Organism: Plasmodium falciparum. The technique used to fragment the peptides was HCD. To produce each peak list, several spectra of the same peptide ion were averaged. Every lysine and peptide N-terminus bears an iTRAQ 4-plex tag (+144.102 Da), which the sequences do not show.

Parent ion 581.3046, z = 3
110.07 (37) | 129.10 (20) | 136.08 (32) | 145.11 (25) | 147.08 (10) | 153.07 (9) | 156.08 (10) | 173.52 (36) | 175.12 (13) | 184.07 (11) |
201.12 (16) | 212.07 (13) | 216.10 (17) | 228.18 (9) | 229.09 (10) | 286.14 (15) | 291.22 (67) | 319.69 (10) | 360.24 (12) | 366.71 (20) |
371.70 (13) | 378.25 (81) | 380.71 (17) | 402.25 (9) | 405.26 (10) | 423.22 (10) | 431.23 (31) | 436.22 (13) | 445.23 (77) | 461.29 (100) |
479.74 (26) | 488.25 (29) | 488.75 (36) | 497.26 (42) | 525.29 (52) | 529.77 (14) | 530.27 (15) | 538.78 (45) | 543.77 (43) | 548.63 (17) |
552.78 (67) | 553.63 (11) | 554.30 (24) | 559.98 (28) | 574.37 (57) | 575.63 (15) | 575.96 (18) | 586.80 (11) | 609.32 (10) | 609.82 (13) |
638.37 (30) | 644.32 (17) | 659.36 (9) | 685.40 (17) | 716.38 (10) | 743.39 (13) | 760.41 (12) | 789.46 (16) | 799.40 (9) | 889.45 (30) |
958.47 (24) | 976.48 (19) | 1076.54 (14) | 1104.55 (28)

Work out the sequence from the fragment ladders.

Since the precursor at m/z 581.3046 has charge 3+, its neutral mass is 1740.892 Da.

y-ion series, C-terminus onward, starting at 19.018 (water plus a proton):
y1 291.22: +272.20 = K(+144.10)
y2 378.25: +87.03 = S
y3 525.29: +147.04 = M(+15.99)
y4 638.37: +113.08 = L/I
Difference between MH+ and the last y ion: 1103.53 = a stretch that the mass alone does not identify

b series | from N-terminus | start H+ (1.007):
b 659.36: +658.35 = a stretch that the mass alone does not identify
b 760.41: +101.05 = T
b 889.45: +129.04 = E
b 976.48: +87.03 = S
b 1104.55: +128.07 = Q

The steps fix [gap 658.35]TESQLM(ox)SK, where a mass stands for residues that they leave open. Leu and Ile weigh the same, so both are written L.

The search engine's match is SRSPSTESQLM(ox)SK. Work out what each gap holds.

Gap 658.35 -> (itraq4)-SRSPS (658.352)
Calculated mass 1740.892 Da; observed 1740.892 Da.

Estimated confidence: near certain, 99%
Fragment annotation: {"whole tag": 145.11, "int SQ": 216.10, "int PST": 286.14, "y1": 291.22, "y4^2": 319.69, "y2-18": 360.24, "b6-18^2": 371.70, "y2": 378.25, "b6^2": 380.71, "y10^3": 423.22, "b7-18^2": 436.22, "b7^2": 445.23, "y3-64": 461.29, "b8-18^2": 479.74, "b8^2": 488.75, "y3": 525.29, "b9-18^2": 543.77, "b9^2": 552.78, "precursor-64^3": 559.98, "y4-64": 574.37, "precursor-17^3": 575.63, "precursor-17^3 13C": 575.96, "b10^2": 609.32, "b10^2 13C": 609.82, "y4": 638.37, "b5": 659.36, "b6-17": 743.39, "b6": 760.41, "y6-64": 789.46, "b7": 889.45, "b8-18": 958.47, "b8": 976.48, "a9": 1076.54, "b9": 1104.55}